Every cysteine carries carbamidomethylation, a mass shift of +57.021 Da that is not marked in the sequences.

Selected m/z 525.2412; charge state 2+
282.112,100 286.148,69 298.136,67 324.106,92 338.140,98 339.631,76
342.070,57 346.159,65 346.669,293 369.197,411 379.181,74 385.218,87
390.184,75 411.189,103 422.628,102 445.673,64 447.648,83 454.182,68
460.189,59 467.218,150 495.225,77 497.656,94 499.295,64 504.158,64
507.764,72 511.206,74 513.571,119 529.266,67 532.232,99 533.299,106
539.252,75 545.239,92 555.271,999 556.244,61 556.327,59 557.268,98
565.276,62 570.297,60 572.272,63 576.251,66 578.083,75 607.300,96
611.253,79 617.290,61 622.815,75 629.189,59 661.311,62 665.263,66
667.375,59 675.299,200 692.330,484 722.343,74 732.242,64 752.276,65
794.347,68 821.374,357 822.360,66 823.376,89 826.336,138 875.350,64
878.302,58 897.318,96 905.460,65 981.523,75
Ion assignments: 346.669 is y5 2+, 369.197 is y3, 411.189 is y6 2+, 555.271 is y4, 675.299 is y5-NH3, 692.330 is y5, 821.374 is y6
Peptide call: DLEHWHGR
Confidence: high
Theoretical neutral mass: 1048.4839 Da; Precursor error: -15.3 ppm; Precursor neutral mass: 1048.468 Da

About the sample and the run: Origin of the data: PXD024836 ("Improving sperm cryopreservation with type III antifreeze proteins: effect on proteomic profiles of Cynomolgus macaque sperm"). Digestion: trypsin. Tandem mass spectra were obtained on timsTOF Pro.